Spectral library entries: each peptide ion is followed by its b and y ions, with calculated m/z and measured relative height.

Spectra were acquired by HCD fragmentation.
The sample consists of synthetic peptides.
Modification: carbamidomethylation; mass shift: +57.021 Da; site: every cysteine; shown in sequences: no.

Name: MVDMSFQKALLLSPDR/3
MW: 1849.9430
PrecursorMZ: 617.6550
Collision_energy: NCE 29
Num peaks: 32
175.119 11 y1
194.103 1 y3²⁺
231.116 20 b2
237.619 1 y4²⁺
290.146 1 y2
346.143 17 b3
350.703 1 y6²⁺
387.199 17 y3
474.231 45 y4
477.184 1 b4
484.222 3 b8²⁺
506.811 4 y9²⁺
519.741 5 b9²⁺
564.216 1 b5
570.840 3 y10²⁺
576.283 2 b10²⁺
587.315 45 y5
644.375 8 y11²⁺
687.891 18 y12²⁺
700.399 33 y6
753.411 19 y13²⁺
810.924 100 y14²⁺
813.483 14 y7
839.343 2 b7
860.459 24 y15²⁺
884.520 15 y8
967.438 2 b8
1012.615 7 y9
1038.475 11 b9
1140.674 4 y10
1151.559 10 b10
1264.643 4 b11

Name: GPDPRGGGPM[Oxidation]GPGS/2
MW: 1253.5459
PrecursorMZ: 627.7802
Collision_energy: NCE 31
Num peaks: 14
155.081 53 b2
260.124 100 y3
270.108 32 b3
317.146 85 y4
469.711 14 b10²⁺
493.230 34 y11²⁺
498.222 34 b11²⁺
546.748 14 b12²⁺
561.234 18 y6
575.259 18 b13²⁺
694.327 25 b8
938.415 74 b10
985.452 32 y11
995.436 63 b11

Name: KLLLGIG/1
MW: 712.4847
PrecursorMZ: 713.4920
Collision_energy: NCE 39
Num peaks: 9
189.123 14 y2
242.186 28 b2
246.145 16 y3
355.270 82 b3
359.229 11 y4
468.354 89 b4
472.313 12 y5
525.376 72 b5
638.460 100 b6

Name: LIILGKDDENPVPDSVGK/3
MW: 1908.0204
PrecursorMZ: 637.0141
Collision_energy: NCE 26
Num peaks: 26
147.113 1 y1
204.134 4 y2
227.175 41 b2
301.661 4 y6²⁺
303.203 1 y3
340.259 17 b3
390.235 6 y4
399.721 10 y8²⁺
453.344 4 b4
456.743 2 y9²⁺
505.262 1 y5
556.303 8 b10²⁺
602.314 100 y6
604.830 7 b11²⁺
700.339 2 y13²⁺
701.383 4 y7
728.849 29 y14²⁺
785.391 28 y15²⁺
798.436 25 y8
841.933 68 y16²⁺
898.475 3 y17²⁺
912.479 3 y9
997.556 6 b9
1041.521 1 y10
1111.599 26 b10
1271.575 2 y12

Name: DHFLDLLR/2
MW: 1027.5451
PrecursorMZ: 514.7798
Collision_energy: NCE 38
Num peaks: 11
175.119 27 y1
253.093 100 b2
288.203 4 y2
400.162 17 b3
401.287 36 y3
457.266 6 y7²⁺
513.246 2 b4
516.314 14 y4
628.273 4 b5
629.398 34 y5
776.466 54 y6